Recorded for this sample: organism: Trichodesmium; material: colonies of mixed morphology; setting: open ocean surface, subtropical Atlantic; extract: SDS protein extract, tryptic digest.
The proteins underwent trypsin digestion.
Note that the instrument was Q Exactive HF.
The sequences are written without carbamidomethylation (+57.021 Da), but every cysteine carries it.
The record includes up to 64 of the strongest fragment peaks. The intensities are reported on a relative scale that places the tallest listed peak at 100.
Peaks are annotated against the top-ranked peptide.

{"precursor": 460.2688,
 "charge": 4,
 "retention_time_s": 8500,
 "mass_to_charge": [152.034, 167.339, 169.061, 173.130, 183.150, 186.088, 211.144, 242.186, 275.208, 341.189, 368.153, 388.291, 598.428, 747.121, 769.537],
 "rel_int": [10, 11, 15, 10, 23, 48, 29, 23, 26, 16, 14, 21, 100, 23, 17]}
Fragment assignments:
275.21 y2
388.29 y3
598.43 y5
186.09 b2
169.06 b2-NH3
183.15 int. PI-CO
211.14 int. PI
242.19 int. IK
ID: GQISIHTENIFPIIKK (confidence 0.90)
Monoisotopic mass: 1837.0462 Da | Intensity explained: 74% | Cleavages seen: 4 of 15 | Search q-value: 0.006 | Neutral mass: 1837.046 Da | Order not shown by the fragments: G1-Q2, I3-F11, P12-I13